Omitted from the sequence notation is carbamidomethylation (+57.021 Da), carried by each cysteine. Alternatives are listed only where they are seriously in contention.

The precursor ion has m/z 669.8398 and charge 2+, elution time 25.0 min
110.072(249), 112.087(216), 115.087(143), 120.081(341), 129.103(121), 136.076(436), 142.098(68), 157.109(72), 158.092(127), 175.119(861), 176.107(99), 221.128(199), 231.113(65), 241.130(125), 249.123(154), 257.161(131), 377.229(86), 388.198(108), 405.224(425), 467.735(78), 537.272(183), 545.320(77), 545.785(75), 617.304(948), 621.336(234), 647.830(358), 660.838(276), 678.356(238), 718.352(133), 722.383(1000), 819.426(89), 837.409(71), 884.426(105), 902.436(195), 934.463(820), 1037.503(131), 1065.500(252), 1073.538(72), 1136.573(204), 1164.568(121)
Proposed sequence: FTRPDTPSYVR [high]
Modified residues: none
Formula: C60H91N17O18
Theoretical neutral mass: 1337.6728 Da
Share of listed intensity explained: 84%
Bonds covered: 8 of 10
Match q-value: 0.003
Precursor neutral mass: 1337.665 Da
Fragment assignments:
112.087  R-NH3 immonium
120.081  F immonium
136.076  Y immonium
157.109  y(1)-H2O
158.092  y(1)-NH3
175.119  y(1)
221.128  a(2)
231.113  b(2)-H2O
249.123  b(2)
257.161  y(2)-NH3
377.229  a(3)
388.198  b(3)-NH3
405.224  b(3)
467.735  y(8)++
537.272  y(9)-NH3++
545.785  y(9)++
617.304  b(5)
621.336  y(5)
660.838  precursor-H2O++
718.352  b(6)
722.383  y(6)
837.409  y(7)
884.426  b(8)-H2O
902.436  b(8)
934.463  y(8)
1037.503  a(9)
1065.500  b(9)
1073.538  y(9)-NH3
1136.573  a(10)
1164.568  b(10)

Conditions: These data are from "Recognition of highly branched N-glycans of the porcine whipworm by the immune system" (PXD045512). The sample was taken from Trichuris suis. The protein sample was treated with trypsin for digestion. Analysis was carried out on Q Exactive.